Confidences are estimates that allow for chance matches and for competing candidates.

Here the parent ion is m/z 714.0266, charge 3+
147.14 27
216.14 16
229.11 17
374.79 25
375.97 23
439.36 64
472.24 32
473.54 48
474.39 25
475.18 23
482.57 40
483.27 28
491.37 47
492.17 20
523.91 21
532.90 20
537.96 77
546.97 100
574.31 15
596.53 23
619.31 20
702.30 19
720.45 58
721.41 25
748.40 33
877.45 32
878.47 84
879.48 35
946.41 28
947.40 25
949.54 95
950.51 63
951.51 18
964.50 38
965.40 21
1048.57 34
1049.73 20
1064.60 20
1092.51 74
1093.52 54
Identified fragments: none made
Likeliest peptide: no peptide assigned
Precursor neutral mass: 2139.058 Da

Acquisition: Organisms in this study: Homo sapiens and Mus musculus. Recorded for this sample: extract: in-gel tryptic digest. Peptides were generated by digestion with trypsin. Run on Orbitrap Fusion Lumos, fragmented with HCD. Fragment tolerance: 0.5 m/z.